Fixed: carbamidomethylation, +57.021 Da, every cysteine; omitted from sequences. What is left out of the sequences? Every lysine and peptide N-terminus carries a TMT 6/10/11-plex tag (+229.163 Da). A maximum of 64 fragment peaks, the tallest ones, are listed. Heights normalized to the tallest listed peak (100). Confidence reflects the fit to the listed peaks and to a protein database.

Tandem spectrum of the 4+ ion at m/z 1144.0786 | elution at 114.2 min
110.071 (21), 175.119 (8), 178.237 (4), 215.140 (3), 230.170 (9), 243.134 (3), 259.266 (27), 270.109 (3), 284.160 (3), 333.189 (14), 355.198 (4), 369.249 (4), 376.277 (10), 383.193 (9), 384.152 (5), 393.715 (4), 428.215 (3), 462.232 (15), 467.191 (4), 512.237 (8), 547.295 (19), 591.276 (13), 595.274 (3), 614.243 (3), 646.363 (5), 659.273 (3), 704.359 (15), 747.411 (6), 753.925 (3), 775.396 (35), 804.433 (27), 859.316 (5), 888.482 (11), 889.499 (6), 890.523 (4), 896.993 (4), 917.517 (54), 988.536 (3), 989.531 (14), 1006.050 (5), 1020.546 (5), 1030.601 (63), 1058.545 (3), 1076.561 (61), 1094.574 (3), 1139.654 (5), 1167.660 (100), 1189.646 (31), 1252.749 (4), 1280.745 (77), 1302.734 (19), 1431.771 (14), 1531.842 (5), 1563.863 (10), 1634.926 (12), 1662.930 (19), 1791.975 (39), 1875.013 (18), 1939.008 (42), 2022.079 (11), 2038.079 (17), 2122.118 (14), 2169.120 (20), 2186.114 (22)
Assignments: imm H (110.071); y1+ (175.119); int. TI (215.140); intact tag (230.170); int. EL (243.134); int. PGD (270.109); y3+ (333.189); int. PEGV (383.193); int. PGDN (384.152); y4+ (462.232); int. PEGVE (512.237); b3+ (547.295); y5+ (591.276); int. PGDNTE (614.243); b4+ (646.363); y6+ (704.359); b5+ (747.411); b12++ (753.925); y7+ (775.396); b6+ (804.433); y8+ (888.482); b7+ (917.517); y9+ (989.531); b8+ (1030.601); y10-H2O+ (1058.545); y10+ (1076.561); b9+ (1167.660); y11+ (1189.646); a10+ (1252.749); b10+ (1280.745); y12+ (1302.734); y13+ (1431.771); b13+ (1563.863); a14+ (1634.926); b14+ (1662.930); b15+ (1791.975); b17+ (2022.079); b18+ (2169.120)
Suggested sequence: TTDVTGIIHLPEGVEMVM[+15.9949]PGDNTEM[+15.9949]NVELISTIAIEEGTR
Reliability: 50%
Other candidates: TTDVTGIIHLPEGVEM[+15.9949]VMPGDNTEM[+15.9949]NVELISTIAIEEGTR (confidence 35%); none of these (confidence 15%)
Species: Bacillus subtilis
Precursor neutral mass: 4572.285 Da

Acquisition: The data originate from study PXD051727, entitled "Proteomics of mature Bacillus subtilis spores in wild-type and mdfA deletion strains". Sampled organism(s): Bacillus subtilis PY79. Sample conditions: strain: PY79; material: mature spores; extract: high pH reversed-phase peptide fraction; fraction: 3. Proteins were subjected to digestion with trypsin. Measurements were performed with Orbitrap Fusion as the instrument.